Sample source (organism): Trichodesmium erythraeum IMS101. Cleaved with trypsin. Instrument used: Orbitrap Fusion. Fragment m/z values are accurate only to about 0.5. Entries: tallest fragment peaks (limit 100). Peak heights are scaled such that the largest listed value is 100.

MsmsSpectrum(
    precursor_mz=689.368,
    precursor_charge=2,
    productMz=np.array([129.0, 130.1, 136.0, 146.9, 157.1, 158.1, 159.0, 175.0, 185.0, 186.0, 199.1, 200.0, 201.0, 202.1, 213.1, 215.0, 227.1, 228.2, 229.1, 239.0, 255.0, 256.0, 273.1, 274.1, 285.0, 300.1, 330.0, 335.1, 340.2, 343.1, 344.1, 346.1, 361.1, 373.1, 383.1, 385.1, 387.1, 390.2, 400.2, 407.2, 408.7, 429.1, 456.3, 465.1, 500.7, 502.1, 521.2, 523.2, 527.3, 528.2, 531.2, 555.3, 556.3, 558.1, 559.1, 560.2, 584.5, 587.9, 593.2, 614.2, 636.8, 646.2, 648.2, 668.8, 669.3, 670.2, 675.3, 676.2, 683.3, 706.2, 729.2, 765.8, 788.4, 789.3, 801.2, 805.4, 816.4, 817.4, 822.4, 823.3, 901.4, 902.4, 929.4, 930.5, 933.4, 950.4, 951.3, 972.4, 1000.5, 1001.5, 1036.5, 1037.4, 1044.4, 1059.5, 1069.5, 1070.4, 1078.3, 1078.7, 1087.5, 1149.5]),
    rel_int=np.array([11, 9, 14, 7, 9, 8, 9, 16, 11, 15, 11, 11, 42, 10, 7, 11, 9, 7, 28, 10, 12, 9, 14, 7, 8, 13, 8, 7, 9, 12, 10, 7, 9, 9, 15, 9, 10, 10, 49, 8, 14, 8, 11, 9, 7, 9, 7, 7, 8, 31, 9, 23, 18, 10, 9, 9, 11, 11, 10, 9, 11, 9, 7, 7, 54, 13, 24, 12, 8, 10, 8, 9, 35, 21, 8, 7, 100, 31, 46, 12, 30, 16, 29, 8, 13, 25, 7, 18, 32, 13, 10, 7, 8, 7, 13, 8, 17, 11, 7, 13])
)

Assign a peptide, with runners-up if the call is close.
* DLAQQFFKPQR - very high, 99%

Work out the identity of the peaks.
175.0 = y1 | 400.2 = y3 | 528.2 = y4 | 675.3 = y5 | 822.4 = y6 | 950.4 = y7 | 1078.3 = y8 | 1149.5 = y9 | 229.1 = b2 | 300.1 = b3 | 157.1 = y1-H2O | 285.0 = y2-H2O | 383.1 = y3-NH3 | 805.4 = y6-NH3 | 933.4 = y7-NH3 | 201.0 = a2 | 676.2 = y5 isotope | 823.3 = y6 isotope | 951.3 = y7 isotope

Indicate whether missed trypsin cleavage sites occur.
None present.

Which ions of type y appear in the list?
y1, y3, y4, y5, y6, y7, y8 and y9.

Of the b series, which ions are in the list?
b2 and b3.